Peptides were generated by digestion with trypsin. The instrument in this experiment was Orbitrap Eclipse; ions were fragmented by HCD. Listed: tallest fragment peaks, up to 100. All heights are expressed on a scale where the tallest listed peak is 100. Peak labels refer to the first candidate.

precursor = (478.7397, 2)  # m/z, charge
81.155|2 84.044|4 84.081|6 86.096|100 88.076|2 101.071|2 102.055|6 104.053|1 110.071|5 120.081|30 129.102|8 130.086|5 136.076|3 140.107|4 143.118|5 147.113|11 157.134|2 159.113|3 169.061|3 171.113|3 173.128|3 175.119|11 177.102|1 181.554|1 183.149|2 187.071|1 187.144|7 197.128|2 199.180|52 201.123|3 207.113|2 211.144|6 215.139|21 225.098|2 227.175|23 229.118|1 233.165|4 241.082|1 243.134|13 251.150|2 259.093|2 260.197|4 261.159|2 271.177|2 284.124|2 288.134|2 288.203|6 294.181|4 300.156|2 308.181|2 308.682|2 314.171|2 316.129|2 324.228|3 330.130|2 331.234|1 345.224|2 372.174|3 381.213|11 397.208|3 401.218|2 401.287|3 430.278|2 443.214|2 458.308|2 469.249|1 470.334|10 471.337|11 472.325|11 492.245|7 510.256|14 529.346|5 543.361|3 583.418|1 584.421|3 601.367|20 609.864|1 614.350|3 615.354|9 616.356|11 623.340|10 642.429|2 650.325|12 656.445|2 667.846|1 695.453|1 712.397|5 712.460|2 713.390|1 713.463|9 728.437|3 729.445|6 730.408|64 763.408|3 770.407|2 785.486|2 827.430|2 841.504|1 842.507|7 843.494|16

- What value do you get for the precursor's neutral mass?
  From (m/z − 1.00728) × 2 we get 955.465 Da.

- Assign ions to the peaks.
  147.113: y1 +K, 294.181: y2 +F, 381.213: y3 +S, 510.256: y4 +E, 623.340: y5 +L, 770.407: y6 +F, 827.430: y7 +G, 187.071: b2 +EG, 129.102: y1-H2O, 130.086: y1-NH3, 492.245: y4-H2O, 169.061: b2-H2O, 316.129: b3-H2O, 102.055: a1, 84.044: imm. E-H2O, 84.081: imm. K-NH3, 86.096: imm. L/I, 120.081: imm. F

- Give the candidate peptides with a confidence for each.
  EGFLESFK
Reliability: near certain, 99%
Could also be: none
Probably co-isolated: LLEEALLR (2+), giving 175.119: y1, 227.175: b2, 288.203: y2, 401.287: y3, 472.325: y4, 601.367: y5, 730.408: y6, 843.494: y7